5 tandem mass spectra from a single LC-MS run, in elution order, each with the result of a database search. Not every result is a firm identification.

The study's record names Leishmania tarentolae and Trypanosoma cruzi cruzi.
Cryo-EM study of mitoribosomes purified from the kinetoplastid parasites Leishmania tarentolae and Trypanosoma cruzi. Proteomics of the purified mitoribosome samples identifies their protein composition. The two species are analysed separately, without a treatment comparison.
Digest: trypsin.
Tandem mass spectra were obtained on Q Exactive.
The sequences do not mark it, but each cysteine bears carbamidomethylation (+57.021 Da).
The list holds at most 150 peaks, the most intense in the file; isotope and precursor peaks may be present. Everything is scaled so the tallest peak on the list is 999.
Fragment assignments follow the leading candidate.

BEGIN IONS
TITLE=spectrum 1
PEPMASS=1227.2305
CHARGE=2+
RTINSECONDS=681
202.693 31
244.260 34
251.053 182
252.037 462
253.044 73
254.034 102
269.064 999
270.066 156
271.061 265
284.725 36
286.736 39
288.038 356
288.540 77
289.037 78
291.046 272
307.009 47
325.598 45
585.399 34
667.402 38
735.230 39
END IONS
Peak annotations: no ion series assigned
Ranked matches: no reliable match

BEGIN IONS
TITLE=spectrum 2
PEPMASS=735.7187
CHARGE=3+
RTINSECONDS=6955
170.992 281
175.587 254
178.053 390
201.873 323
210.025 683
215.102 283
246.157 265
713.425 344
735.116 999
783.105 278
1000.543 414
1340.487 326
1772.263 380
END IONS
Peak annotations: 1000.543 -> y8, 215.102 -> b2 +VD
Ranked matches:
#1 VDISSVDTSSITPEVFQRPK 60%
#2 another sequence or form 40%

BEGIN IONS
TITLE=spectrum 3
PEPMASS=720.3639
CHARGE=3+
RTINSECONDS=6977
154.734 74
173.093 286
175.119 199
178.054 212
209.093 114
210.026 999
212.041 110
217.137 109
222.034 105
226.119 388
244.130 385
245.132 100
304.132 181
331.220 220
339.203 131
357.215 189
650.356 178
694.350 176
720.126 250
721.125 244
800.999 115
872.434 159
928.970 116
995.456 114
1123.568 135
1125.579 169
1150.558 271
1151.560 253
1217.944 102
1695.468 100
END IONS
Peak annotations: no ion series assigned
Ranked matches: not identified

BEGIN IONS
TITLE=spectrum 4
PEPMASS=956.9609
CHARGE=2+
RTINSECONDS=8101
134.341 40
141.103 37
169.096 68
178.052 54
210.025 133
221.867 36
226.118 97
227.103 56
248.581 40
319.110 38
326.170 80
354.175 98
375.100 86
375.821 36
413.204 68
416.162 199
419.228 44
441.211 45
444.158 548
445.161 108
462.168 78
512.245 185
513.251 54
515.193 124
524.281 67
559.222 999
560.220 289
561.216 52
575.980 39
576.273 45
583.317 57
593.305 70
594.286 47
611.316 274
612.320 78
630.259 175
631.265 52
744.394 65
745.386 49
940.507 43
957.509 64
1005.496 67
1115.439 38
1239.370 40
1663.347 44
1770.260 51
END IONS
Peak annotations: no ion series assigned
Ranked matches: unassigned

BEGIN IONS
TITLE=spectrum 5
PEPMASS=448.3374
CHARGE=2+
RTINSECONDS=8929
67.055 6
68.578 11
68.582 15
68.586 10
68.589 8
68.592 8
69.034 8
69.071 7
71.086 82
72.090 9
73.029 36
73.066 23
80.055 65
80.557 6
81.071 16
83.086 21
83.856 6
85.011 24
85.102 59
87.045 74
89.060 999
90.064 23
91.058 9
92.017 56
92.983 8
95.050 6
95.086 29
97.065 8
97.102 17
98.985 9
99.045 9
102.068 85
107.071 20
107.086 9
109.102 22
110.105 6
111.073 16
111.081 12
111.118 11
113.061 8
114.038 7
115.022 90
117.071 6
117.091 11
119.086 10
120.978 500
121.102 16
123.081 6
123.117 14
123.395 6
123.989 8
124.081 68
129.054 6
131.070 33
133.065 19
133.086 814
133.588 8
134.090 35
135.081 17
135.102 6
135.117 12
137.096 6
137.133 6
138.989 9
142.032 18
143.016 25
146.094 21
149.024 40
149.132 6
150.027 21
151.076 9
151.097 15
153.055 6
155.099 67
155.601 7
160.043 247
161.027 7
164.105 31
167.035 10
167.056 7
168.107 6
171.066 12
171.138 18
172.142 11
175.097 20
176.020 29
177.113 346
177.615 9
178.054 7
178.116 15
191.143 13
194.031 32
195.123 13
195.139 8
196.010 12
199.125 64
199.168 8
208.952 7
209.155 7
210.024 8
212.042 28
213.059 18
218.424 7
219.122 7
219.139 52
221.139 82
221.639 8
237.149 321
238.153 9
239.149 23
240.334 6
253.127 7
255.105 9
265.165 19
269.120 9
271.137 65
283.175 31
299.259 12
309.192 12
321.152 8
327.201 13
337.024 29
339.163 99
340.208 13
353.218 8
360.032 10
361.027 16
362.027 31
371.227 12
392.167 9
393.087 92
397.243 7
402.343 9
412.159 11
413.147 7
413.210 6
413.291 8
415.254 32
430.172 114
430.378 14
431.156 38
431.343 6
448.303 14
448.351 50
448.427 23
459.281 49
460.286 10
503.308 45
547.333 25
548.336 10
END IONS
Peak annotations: no ion series assigned
Ranked matches: no peptide assigned